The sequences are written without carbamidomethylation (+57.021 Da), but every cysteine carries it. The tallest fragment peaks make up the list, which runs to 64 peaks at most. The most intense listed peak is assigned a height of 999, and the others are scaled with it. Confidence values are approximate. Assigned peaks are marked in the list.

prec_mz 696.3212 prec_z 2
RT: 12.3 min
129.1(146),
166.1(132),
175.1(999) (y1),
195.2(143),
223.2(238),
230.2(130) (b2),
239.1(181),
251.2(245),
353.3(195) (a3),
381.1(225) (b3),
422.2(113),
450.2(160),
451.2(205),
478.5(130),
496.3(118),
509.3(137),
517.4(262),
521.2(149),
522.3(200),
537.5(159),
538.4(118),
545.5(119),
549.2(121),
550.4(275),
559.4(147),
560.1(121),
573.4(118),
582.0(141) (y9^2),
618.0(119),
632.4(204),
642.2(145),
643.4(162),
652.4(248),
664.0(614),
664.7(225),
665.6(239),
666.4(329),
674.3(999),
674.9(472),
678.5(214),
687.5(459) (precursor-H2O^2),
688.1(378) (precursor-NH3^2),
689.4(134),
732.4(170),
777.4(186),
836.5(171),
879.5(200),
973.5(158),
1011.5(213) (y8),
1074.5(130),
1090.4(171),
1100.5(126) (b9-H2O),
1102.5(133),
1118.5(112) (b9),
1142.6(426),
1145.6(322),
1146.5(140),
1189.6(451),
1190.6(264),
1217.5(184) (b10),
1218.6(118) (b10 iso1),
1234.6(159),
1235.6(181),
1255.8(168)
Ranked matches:
1. TQEHFTHNTVR with a sodium ion in place of a proton (+21.982 Da) (unlocalised) (prob. 0.85)
Organism: Homo sapiens | Precursor neutral mass: 1390.628 Da

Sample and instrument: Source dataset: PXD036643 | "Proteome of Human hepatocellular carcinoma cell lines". The sample comes from Homo sapiens. Sample details: run type: fraction series; strain: HCCLM3; material: cultured cells; health: hepatocellular carcinoma; medium: DMEM with 10% fetal bovine serum; extract: whole-cell lysate tryptic peptides, high-pH reversed-phase fractionated; fraction: 3. Digested with trypsin. Spectra were recorded on Q Exactive HF using HCD fragmentation. MS2 resolution: low (0.5 m/z tolerance).